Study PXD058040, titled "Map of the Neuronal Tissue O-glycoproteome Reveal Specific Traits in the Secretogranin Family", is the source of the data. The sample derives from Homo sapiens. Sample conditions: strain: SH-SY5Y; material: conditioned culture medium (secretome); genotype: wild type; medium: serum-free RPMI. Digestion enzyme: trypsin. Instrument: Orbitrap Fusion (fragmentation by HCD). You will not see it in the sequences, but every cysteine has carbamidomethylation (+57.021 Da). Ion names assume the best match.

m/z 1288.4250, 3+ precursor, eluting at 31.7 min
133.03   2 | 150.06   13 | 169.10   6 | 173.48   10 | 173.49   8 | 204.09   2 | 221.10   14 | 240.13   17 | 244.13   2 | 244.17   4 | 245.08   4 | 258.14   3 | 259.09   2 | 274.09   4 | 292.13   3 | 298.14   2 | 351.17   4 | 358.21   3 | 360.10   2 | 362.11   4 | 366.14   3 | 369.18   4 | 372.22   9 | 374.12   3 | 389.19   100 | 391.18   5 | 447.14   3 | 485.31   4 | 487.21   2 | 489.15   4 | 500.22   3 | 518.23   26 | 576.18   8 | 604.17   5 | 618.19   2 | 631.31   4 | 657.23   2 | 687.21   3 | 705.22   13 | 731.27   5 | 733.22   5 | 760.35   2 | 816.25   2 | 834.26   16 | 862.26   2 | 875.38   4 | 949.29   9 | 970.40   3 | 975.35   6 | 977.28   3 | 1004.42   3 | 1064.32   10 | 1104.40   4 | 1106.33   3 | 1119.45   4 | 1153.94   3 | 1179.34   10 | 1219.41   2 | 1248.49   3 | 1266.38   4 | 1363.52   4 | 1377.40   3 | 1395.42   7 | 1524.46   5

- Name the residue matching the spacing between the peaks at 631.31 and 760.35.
  The gap equals 129.04 and corresponds to glutamate (E), which has a residue mass of 129.04.

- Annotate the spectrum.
  m/z 150.06: y1
m/z 169.10: internal PA
m/z 221.10: y2
m/z 240.13: internal PAA
m/z 245.08: b2
m/z 259.09: internal EE
m/z 292.13: y3
m/z 298.14: internal EPA
m/z 360.10: internal EDD
m/z 369.18: internal EPAA
m/z 374.12: internal DEE
m/z 389.19: y4
m/z 447.14: b4
m/z 487.21: internal EDEI
m/z 489.15: internal EEDD
m/z 500.22: y5-H2O
m/z 518.23: y5
m/z 576.18: b5
m/z 631.31: y6
m/z 687.21: b6-H2O
m/z 705.22: b6
m/z 760.35: y7
m/z 816.25: b7-H2O
m/z 834.26: b7
m/z 875.38: y8
m/z 949.29: b8
m/z 1004.42: y9
m/z 1064.32: b9
m/z 1119.45: y10
m/z 1179.34: b10
m/z 1248.49: y11
m/z 1266.38: b11
m/z 1363.52: y12
m/z 1377.40: b12-H2O
m/z 1395.42: b12
m/z 1524.46: b13

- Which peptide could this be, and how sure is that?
    EDSDEEEDDDSEEDEEDDEDEDEDEDEIEPAAM (0.99)

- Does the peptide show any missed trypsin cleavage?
  No, none.

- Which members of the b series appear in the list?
  b2, b4, b5, b6, b7, b8, b9, b10, b11, b12 and b13.

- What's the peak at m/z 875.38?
  The ion at m/z 875.38 is y8, corresponding to the last 8 residues (DEIEPAAM), charge 1+.